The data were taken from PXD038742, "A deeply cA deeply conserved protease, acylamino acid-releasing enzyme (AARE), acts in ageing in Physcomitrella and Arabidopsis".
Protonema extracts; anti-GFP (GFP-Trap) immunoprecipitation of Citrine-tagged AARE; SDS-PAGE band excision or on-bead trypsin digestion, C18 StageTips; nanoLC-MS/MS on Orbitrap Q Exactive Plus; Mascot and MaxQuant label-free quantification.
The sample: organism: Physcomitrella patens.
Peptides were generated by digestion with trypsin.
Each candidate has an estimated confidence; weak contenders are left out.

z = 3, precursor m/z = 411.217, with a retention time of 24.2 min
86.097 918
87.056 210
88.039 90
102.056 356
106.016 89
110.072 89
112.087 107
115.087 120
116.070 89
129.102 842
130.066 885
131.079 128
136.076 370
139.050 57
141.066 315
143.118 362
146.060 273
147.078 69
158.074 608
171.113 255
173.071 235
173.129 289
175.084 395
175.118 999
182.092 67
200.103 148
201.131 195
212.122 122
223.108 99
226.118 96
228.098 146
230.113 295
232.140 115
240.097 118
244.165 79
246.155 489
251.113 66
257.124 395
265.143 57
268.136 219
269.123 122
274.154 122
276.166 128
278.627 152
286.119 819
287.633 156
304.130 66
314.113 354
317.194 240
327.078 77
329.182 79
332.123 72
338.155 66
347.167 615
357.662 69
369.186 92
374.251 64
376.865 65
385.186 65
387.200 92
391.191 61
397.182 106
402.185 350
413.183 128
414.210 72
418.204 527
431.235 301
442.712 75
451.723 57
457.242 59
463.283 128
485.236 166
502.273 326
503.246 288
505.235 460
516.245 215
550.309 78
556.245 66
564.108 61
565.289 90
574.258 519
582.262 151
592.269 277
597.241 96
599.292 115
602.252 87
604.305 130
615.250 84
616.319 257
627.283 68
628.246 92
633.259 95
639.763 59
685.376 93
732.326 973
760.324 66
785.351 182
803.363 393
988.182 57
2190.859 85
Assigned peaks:
  175.118 y1
  246.155 y2
  317.194 y3
  431.235 y4
  502.273 y5
  503.246 b5
  414.210 y4-NH3
  485.236 b5-H2O
  616.319 prec++
  86.097 immonium L/I
  87.056 immonium N
  88.039 immonium D
  112.087 immonium R-NH3
Assignment: KTDSALNANAAR
Estimated probability: 99%
Other candidates: n/a
Monoisotopic mass: 1230.6317 Da
Intensity explained: 20%
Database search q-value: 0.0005
Source protein: CR-type domain-containing protein (LOC112290664, A0A2K1JL20)
Observed mass: 1230.629 Da